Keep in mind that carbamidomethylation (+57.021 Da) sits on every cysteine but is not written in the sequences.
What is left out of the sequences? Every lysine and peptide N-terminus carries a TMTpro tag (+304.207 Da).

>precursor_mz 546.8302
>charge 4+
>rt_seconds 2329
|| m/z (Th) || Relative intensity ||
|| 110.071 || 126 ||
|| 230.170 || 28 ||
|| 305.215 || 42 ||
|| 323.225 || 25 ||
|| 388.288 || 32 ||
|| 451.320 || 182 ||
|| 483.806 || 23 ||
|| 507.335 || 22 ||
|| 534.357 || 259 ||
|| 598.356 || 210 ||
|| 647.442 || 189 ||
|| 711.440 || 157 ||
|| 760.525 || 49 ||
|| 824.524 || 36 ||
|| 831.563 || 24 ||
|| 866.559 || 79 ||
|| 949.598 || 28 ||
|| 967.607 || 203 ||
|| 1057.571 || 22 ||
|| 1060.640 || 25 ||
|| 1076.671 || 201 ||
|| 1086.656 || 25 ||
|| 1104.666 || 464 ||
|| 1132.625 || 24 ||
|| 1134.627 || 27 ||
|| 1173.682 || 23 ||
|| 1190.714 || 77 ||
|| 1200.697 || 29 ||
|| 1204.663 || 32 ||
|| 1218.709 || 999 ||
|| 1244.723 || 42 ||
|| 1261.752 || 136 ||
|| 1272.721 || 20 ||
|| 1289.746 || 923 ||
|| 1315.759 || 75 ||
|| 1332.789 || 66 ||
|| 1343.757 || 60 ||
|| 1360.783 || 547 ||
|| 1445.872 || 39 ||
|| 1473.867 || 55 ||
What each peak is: 451.320 = y1 +K, 598.356 = y2 +M[Oxidation], 711.440 = y3 +I, 824.524 = y4 +I, 483.806 = y6++ +AA, 866.559 = b2 +KE, 967.607 = b3 +T, 1104.666 = b4 +H, 1218.709 = b5 +N, 1289.746 = b6 +A, 1360.783 = b7 +A, 1473.867 = b8 +I, 534.357 = y2-CH4SO, 647.442 = y3-CH4SO, 760.525 = y4-CH4SO, 831.563 = y5-CH4SO, 949.598 = b3-H2O, 1086.656 = b4-H2O, 1200.697 = b5-H2O, 1272.721 = b6-NH3, 1343.757 = b7-NH3, 1076.671 = a4, 1190.714 = a5, 1261.752 = a6, 1332.789 = a7, 1445.872 = a8, 110.071 = immonium H, 305.215 = whole tag
Proposed peptide: KETHNAAIIM[Oxidation]K
ID confidence: confident, 99%
Modified residues: oxidation on M10
Formula: C78[13C]21H169N19[15N]6O26S
Calculated monoisotopic mass: 2183.2918 Da
Matched intensity: 93%
Bonds covered: 9 of 10
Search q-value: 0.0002
From protein: Glia maturation factor beta (Gmfb, Q63228)
Measured neutral mass: 2183.292 Da

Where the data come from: Organism(s): Rattus norvegicus. Experimental condition: material: hippocampus; time: young adult (8 weeks old at start); tmt mix: ethanol gavage and water gavage rats; fraction: 11. The digestion used trypsin. Instrument: Q Exactive HF.